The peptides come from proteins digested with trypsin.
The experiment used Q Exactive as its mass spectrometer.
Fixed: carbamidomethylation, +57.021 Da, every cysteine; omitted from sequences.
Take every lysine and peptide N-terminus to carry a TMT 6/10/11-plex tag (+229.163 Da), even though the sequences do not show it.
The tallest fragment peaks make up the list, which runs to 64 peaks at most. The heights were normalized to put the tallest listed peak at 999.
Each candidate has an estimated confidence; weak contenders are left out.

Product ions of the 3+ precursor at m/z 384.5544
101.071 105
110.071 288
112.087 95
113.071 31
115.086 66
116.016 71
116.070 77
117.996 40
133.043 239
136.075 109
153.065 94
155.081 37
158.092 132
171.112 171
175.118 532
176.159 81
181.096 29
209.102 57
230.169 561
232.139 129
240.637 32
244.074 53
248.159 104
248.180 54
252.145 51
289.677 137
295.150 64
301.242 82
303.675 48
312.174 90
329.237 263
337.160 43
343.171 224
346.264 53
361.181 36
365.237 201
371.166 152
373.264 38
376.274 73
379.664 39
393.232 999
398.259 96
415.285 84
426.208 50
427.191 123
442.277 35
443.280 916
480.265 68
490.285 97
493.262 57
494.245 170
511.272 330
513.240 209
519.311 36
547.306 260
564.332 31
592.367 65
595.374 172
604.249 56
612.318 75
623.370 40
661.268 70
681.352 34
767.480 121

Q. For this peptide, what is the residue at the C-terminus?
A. R = arginine.

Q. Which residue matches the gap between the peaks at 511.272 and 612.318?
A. Here the gap is 101.046, a match for threonine (T) with its residue mass of 101.048.

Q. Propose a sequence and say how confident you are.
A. VNPTQAHR, 0.99

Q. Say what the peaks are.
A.
175.118,y1
312.174,y2
511.272,y4
612.318,y5
329.237,b1
443.280,b2
158.092,y1-NH3
295.150,y2-NH3
493.262,y4-H2O
494.245,y4-NH3
623.370,b4-H2O
480.265,b7-H2O(2+)
301.242,a1
415.285,a2
337.160,internal-QAH
101.071,immonium Q
110.071,immonium H
112.087,immonium R-NH3
230.169,intact tag

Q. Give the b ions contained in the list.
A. b1 and b2.

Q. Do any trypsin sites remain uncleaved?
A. No missed sites.

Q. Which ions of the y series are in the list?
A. y1, y2, y4 and y5.

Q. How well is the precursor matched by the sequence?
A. Calculation gives m/z 384.5543, hence an error of +0.3 ppm.